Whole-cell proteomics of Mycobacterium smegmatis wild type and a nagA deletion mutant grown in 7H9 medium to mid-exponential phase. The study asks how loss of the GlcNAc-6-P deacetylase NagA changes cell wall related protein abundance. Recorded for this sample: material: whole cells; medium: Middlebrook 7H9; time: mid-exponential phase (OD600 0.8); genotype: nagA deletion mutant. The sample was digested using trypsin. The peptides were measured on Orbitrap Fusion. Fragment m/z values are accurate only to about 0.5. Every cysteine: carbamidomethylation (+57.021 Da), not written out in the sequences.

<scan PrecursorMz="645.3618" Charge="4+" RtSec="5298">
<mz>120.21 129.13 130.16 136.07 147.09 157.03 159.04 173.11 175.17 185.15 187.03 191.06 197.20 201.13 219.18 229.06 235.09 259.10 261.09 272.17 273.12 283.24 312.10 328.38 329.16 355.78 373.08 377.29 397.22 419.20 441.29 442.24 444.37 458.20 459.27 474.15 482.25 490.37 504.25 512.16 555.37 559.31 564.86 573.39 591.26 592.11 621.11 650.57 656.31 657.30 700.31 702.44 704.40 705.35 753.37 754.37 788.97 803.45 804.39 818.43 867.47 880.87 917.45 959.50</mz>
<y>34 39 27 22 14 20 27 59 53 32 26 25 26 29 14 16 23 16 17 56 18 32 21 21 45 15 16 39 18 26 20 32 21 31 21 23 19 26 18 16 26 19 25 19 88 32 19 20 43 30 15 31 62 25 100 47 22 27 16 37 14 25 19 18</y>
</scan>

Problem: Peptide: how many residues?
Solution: Peptide length = 23 residues.

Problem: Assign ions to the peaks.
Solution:
120.21 imm F
129.13 a1
136.07 imm Y
175.17 y1
329.16 y3
442.24 y4
555.37 y5
591.26 b5
592.11 b5 isotope
702.44 y6
704.40 b6
705.35 b6 isotope
818.43 b7
917.45 b8
959.50 y9

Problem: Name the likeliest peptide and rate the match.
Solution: RVDGYLNVLQQPHVGTVFLIPGR
Posterior probability: 99%

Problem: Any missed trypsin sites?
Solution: 1 skipped, after R1.

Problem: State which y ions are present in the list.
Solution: y1, y3, y4, y5, y6 and y9.

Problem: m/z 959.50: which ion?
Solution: The peak at m/z 959.50 is y9: the last 9 residues (GTVFLIPGR), charge 1+.